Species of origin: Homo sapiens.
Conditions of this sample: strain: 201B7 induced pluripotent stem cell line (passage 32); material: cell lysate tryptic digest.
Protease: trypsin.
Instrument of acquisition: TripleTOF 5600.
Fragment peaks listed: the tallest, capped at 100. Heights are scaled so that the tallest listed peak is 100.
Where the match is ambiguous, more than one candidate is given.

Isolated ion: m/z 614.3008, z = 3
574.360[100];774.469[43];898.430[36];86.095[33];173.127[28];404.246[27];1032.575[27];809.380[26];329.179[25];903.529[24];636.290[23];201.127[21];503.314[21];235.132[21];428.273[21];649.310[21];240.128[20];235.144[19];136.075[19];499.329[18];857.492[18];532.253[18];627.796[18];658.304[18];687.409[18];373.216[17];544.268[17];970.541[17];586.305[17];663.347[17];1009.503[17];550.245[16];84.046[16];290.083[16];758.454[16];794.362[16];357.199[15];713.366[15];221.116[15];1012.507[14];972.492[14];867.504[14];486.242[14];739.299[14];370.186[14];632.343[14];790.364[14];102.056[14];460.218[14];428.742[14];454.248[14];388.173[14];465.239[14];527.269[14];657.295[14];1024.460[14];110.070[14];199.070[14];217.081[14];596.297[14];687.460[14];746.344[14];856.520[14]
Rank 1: YVASEVC[Carbamidomethyl]EESIAVGTVK [secure]
Modified residues: carbamidomethylation on C7; Elemental formula: C79H129N19O29S; Calculated mass: 1839.8924 Da; Precursor mass error: -6.4 ppm; Bond coverage: 8 of 16; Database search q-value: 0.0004; Protein match: DNA (cytosine-5)-methyltransferase 3B (DNMT3B, Q9UBC3); Position in protein: 601-617; Organism: Homo sapiens; Order not shown by the fragments: Y1-E5, S10-I11, G14-K17
Peak assignments:
- 404.246: y4
- 503.314: y5
- 574.360: y6
- 774.469: y8
- 903.529: y9
- 1032.575: y10
- 550.245: b5
- 649.310: b6
- 235.144: a2
- 329.179: int AVGT
- 86.095: immonium L/I
- 136.075: immonium Y